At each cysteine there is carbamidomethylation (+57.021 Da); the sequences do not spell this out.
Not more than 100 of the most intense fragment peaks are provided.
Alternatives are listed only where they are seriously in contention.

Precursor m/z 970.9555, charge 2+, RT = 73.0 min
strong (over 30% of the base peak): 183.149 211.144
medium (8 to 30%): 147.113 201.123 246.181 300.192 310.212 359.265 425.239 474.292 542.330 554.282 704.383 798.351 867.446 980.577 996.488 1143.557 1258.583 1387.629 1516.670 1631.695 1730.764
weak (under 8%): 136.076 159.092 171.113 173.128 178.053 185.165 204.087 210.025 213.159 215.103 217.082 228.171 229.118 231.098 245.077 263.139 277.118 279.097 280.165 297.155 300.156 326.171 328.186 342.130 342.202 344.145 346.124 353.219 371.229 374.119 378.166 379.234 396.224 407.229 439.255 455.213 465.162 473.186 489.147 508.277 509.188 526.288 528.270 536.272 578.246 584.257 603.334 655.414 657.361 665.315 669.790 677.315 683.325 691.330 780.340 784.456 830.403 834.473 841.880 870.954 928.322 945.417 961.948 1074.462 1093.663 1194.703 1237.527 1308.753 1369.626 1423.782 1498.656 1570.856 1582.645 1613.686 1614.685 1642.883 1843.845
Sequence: PLVDEEDFEYTEDLVK (0.99)
Modified residues: none; Precursor error: +1.3 ppm; Share of listed intensity explained: 76%; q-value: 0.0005; Measured neutral mass: 1939.896 Da; Order not shown by the fragments: none
Fragment ions: y1 (147.113), y2 (246.181), y3 (359.265), y4 (474.292), y5 (603.334), y6 (704.383), y7 (867.446), y8 (996.488), y9 (1143.557), y10 (1258.583), y11 (1387.629), y12 (1516.670), y13 (1631.695), y14 (1730.764), y15 (1843.845), b2 (211.144), b3 (310.212), b4 (425.239), b5 (554.282), b6 (683.325), b7 (798.351), b8 (945.417), b9 (1074.462), b10 (1237.527), b13 (1582.645), y2-H2O (228.171), y11-H2O (1369.626), y12-H2O (1498.656), y13-H2O (1613.686), b4-H2O (407.229), b5-H2O (536.272), b6-H2O (665.315), b7-H2O (780.340), a2 (183.149), a5 (526.288), parent-H2O++ (961.948), internal LV-CO (185.165), internal DL-CO (201.123), internal LV (213.159), internal VD (215.103), internal DE-CO (217.082), internal DL (229.118), internal TE (231.098), internal DE (245.077), internal FE (277.118), internal LVD (328.186), internal VDE (344.145), internal TED (346.124), internal DEE (374.119), internal VDEE (473.186), internal DEED (489.147), internal YTED (509.188), Y immonium (136.076), y13-H2O isotope (1614.685)

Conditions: Taxon: Porites lobata. Reciprocal transplant experiment with lobe coral colonies from a polluted nearshore site and a less polluted offshore site, testing whether the populations are locally adapted. Fragments of three colonies per population were back- or cross-transplanted for 30 days (4 origin-by-site treatments) and the coral host proteome was compared. Sample details: material: coral fragment; extract: host S9 post-mitochondrial protein fraction, tryptic digest. Cleavage enzyme: trypsin. Peptides were fragmented with HCD and the spectra were recorded on Q Exactive.